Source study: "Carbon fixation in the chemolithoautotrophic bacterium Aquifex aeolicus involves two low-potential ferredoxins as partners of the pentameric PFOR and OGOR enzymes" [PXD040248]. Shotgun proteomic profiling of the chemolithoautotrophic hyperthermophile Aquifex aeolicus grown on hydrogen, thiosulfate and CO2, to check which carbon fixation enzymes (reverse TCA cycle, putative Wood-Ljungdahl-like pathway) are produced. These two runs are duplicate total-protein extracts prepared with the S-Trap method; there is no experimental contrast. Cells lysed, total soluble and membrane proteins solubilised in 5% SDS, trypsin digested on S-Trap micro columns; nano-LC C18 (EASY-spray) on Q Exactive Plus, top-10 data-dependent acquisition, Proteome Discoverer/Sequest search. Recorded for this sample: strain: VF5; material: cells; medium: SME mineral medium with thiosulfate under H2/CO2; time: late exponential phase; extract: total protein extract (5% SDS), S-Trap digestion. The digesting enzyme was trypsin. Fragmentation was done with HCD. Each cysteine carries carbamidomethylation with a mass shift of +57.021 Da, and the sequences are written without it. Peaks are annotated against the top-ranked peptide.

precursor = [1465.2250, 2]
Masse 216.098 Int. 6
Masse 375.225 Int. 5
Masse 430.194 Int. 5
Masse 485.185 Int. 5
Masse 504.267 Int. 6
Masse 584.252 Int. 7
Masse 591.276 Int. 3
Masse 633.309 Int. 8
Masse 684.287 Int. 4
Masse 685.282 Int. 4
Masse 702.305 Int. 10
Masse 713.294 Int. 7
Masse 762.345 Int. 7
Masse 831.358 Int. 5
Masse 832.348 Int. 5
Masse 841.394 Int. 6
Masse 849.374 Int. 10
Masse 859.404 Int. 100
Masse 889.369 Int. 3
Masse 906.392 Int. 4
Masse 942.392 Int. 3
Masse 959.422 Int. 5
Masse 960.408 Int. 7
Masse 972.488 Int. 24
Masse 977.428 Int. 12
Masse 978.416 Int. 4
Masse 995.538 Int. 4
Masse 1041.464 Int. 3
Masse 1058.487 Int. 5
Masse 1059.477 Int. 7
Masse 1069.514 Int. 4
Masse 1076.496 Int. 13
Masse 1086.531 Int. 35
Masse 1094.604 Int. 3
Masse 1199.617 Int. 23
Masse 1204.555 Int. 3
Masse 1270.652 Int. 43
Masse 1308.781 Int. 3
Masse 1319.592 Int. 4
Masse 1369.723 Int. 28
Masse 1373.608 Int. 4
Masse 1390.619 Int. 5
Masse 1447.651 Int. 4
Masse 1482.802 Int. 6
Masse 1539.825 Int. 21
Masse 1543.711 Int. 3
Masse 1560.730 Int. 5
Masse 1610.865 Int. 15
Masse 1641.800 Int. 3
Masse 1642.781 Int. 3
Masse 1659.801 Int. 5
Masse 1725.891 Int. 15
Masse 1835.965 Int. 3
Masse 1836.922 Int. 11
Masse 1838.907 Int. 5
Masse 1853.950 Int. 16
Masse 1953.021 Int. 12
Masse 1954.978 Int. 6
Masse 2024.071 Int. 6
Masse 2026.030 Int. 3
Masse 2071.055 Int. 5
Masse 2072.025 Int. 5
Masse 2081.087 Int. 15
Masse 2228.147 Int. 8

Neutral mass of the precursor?
Multiplying (m/z − 1.00728) by 2 gives a neutral mass of 2928.435 Da.

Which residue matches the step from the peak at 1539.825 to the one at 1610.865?
Gap: 71.040 | Match: alanine (A) | Residue mass: 71.037

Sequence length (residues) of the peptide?
Peptide length = 28 residues.

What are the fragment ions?
y3: 375.225
y4: 504.267
y5: 633.309
y6: 762.345
y7: 859.404
y8: 972.488
y9: 1086.531
y10: 1199.617
y11: 1270.652
y12: 1369.723
y13: 1482.802
y14: 1539.825
y15: 1610.865
y16: 1725.891
y17: 1853.950
y18: 1953.021
y19: 2024.071
y20: 2081.087
y21: 2228.147
b2: 216.098
b4: 430.194
b7: 702.305
b8: 849.374
b9: 906.392
b10: 977.428
b11: 1076.496
b12: 1204.555
b13: 1319.592
b14: 1390.619
b15: 1447.651
b16: 1560.730
b17: 1659.801
b21: 2071.055
y7-H2O: 841.394
y9-NH3: 1069.514
y17-NH3: 1836.922
b7-NH3: 685.282
b8-H2O: 831.358
b8-NH3: 832.348
b9-NH3: 889.369
b10-H2O: 959.422
b10-NH3: 960.408
b11-H2O: 1058.487
b11-NH3: 1059.477
b14-NH3: 1373.608
b16-NH3: 1543.711
b17-H2O: 1641.800
b17-NH3: 1642.781
internal PEEE: 485.185
internal PEEEVE: 713.294

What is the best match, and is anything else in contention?
1) TNVDSGQFGAVQDAGIVALNLPEEEVEK | 99%

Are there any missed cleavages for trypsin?
No missed sites.

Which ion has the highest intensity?
The peak at m/z 859.404 belongs to y7, i.e. the last 7 residues (PEEEVEK), charge 1+.

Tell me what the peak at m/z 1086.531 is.
Assignment for m/z 1086.531: y9, i.e. the last 9 residues (NLPEEEVEK), charge 1+.